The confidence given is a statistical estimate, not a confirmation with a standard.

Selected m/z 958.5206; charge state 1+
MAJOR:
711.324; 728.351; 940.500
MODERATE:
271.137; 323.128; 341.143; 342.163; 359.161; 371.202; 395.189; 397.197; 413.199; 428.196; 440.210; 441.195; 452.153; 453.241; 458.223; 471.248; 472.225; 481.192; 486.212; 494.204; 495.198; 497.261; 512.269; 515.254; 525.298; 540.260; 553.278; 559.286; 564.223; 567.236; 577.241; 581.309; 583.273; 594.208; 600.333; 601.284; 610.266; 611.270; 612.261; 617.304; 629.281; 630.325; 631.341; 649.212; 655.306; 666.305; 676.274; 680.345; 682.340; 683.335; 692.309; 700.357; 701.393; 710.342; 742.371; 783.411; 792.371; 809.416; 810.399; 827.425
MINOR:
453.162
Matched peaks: y(7) 701.39; b(3) +QET 359.16; b(4) +V 458.22; b(5) +G 515.25; b(6) +N 629.28; b(7) +V 728.35; b(8) +V 827.43; b(4)-H2O 440.21; b(4)-NH3 441.20; b(6)-H2O 611.27; b(6)-NH3 612.26; b(7)-H2O 710.34; b(7)-NH3 711.32; b(8)-H2O 809.42; b(8)-NH3 810.40; a(6) 601.28; a(7) 700.36; precursor-H2O 940.50; internal VGN 271.14
Plausible peptides:
- QETVGNVVL [very strong]
Molecular formula: C41H71N11O15; Calculated monoisotopic mass: 957.5131 Da; Share of listed intensity explained: 50%; Bond coverage: 7 of 8; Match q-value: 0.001; From protein: Arachidonate 5-lipoxygenase-activating protein (ALOX5AP, P20292); Location: 3-11; Measured neutral mass: 957.513 Da

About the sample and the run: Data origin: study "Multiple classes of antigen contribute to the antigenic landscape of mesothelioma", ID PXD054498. The biological source of the sample is Homo sapiens. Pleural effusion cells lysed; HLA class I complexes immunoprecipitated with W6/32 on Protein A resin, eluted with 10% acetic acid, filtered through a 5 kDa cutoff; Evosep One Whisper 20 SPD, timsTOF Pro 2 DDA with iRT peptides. Recorded for this sample: material: pleural effusion cells; clinical group: epithelioid malignant pleural mesothelioma; extract: HLA class I peptides (W6/32 immunoprecipitation). These peptides were analyzed without prior protease digestion. Acquisition was done on Bruker Daltonics timsTOF series.